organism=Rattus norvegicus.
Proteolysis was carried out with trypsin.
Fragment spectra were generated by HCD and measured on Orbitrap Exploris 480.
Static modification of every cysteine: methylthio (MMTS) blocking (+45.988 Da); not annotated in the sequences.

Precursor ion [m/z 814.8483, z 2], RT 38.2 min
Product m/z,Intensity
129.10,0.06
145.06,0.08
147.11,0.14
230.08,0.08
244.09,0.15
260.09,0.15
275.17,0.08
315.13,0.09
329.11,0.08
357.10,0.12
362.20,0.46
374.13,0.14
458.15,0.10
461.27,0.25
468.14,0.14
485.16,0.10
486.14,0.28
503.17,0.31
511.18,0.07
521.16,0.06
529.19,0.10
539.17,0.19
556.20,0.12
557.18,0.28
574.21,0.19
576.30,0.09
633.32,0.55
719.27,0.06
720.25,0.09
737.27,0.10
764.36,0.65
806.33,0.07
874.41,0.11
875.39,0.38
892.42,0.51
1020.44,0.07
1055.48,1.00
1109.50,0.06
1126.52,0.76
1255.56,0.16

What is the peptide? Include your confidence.
SGDNEAYQMGDVSQK
Estimated probability: 99%
Next best: none

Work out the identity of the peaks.
129.10,y1-H2O
145.06,b2
147.11,y1
230.08,internal-DN
244.09,internal-NE
260.09,b3
275.17,y2
315.13,internal-NEA
357.10,b4-NH3
362.20,y3
374.13,b4
461.27,y4
485.16,b5-H2O
486.14,b5-NH3
503.17,b5
556.20,b6-H2O
557.18,b6-NH3
574.21,b6
576.30,y5
633.32,y6
719.27,b7-H2O
720.25,b7-NH3
737.27,b7
764.36,y7
806.33,prec-NH3++
874.41,y8-H2O
875.39,y8-NH3
892.42,y8
1055.48,y9
1109.50,y10-NH3
1126.52,y10
1255.56,y11

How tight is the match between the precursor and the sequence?
A theoretical m/z of 814.8465 puts the error at +2.2 ppm.

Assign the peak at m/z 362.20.
m/z 362.20 is due to y3, that is, the last 3 residues (SQK), charge 1+.

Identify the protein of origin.
Single-stranded DNA-binding protein, mitochondrial (Ssbp1, P28042), residues 67 to 81.